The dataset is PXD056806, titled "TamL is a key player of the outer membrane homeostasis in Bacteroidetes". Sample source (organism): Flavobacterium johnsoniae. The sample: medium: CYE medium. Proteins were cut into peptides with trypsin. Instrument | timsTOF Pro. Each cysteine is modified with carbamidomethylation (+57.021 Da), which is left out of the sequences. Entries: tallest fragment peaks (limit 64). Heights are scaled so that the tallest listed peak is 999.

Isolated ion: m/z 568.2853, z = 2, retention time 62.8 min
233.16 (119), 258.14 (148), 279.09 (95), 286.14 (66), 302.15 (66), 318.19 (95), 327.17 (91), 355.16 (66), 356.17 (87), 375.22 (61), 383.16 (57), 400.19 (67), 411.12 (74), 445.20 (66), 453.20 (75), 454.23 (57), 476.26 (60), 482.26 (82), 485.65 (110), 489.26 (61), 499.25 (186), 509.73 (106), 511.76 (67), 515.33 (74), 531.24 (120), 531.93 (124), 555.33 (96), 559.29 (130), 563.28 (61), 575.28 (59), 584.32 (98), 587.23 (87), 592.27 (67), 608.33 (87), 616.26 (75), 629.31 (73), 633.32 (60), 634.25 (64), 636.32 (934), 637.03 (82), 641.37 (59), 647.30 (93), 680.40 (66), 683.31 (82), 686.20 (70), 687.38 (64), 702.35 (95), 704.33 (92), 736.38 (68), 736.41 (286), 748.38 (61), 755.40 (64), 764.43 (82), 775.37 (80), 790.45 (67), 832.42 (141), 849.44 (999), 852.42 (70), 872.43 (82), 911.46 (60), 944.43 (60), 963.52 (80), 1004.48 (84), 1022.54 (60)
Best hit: DGINVFDVQK selected as M+1
Confidence in the match: low
Other possibilities: DGINVFDVQ[Deamidated]K (very low)
Deamidation and a 13C precursor both add about 1 Da.
Fragment matches (best match):
489.26,y4
849.44,y7
286.14,b3
499.25,b5
832.42,y7-NH3
383.16,b4-NH3
258.14,a3